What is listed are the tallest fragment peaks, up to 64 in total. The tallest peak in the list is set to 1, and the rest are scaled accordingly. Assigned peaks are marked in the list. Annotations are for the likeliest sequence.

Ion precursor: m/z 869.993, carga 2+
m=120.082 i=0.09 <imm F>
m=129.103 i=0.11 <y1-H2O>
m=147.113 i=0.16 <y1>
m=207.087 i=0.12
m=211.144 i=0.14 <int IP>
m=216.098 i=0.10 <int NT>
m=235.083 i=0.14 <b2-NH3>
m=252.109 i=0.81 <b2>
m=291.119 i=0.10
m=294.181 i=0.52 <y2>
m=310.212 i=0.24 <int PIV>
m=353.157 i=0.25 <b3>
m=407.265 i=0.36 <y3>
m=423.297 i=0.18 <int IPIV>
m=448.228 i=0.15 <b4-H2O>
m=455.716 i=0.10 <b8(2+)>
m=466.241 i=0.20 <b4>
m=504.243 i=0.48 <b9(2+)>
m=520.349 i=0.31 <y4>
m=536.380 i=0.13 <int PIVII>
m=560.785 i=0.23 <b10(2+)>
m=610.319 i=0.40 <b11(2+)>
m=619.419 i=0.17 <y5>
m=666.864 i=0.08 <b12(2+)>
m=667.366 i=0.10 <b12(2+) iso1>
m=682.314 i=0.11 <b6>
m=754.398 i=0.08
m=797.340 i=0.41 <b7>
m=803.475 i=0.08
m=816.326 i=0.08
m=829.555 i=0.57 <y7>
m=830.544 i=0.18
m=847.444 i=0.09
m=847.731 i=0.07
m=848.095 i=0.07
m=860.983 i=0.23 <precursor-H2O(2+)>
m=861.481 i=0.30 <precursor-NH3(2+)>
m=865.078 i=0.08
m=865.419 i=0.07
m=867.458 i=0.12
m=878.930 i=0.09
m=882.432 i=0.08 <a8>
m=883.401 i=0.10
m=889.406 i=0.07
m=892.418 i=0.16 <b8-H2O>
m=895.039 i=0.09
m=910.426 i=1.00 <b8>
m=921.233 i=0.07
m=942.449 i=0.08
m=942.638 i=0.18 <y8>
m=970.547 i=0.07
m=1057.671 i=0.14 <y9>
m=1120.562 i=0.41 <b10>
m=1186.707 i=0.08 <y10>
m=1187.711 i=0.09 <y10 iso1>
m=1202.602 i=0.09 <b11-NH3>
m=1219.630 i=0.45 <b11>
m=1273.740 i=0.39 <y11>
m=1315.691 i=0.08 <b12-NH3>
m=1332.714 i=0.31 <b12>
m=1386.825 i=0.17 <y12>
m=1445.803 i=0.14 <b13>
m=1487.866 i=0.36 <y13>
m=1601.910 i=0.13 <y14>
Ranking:
1) HNTLSEDIPIVIIFK: 99%
PTMs: none
Elemental formula: C81H131N19O23
Calculated monoisotopic mass: 1737.9665 Da
Share of listed intensity explained: 87%
Backbone bonds with an ion: 14 of 14
From protein: DNA-directed RNA polymerase III subunit RPC2 (POLR3B, Q9NW08)
Protein positions: 227-241
Precursor neutral mass: 1737.971 Da
Stretches of unproven order: none

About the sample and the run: Sample organism: Homo sapiens. Sample details: run type: fraction series; strain: HEK293; material: cells; fraction: 11. The digestion used trypsin. Spectra were acquired by HCD fragmentation.